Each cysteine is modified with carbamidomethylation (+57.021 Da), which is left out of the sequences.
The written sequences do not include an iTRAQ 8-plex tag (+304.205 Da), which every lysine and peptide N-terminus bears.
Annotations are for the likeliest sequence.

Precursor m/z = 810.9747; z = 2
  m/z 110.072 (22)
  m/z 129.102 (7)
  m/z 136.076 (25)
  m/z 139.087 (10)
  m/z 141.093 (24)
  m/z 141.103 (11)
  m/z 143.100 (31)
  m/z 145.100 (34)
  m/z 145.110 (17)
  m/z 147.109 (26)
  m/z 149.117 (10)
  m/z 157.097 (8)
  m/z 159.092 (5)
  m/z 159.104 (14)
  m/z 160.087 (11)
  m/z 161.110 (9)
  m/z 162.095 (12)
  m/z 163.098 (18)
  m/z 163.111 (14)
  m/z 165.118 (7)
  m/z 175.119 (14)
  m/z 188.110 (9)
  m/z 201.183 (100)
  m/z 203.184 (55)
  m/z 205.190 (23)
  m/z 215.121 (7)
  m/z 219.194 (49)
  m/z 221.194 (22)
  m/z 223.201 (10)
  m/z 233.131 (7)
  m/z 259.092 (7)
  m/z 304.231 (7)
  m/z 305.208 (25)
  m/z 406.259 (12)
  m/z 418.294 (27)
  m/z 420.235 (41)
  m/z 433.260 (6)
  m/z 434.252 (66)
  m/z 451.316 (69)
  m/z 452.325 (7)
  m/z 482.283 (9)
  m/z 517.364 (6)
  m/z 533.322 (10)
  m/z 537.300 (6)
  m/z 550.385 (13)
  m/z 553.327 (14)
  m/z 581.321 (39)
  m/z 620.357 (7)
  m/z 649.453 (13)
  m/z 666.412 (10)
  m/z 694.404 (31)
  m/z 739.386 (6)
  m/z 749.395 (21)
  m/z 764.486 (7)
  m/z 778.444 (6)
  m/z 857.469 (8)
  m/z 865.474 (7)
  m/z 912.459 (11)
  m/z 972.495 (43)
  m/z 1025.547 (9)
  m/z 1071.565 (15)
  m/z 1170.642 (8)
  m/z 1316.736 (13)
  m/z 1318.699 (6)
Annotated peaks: y1 (451.316) | y2 (550.385) | y3 (649.453) | y4 (764.486) | b1 (434.252) | b2 (581.321) | b3 (694.404) | b4 (857.469) | b5 (972.495) | b6 (1071.565) | b7 (1170.642) | a1 (406.259) | a2 (553.327) | a3 (666.412) | imm(Y) (136.076)
Match: EFLYDVVK, probability 0.99
Modified residues: only the fixed ones
Mass error: -2.2 ppm
Cleavages seen: 7 of 7
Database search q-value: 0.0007
From protein: Collagen alpha-3(VI) chain (COL6A3, P12111)
Residues: 60-67
Taxon: Homo sapiens
Order not shown by the fragments: none

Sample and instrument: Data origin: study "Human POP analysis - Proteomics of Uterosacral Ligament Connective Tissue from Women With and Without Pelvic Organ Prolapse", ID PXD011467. This one is from Homo sapiens. Experimental condition: material: uterosacral ligament connective tissue. Digestion protease: trypsin. The mass spectrometer was Q Exactive.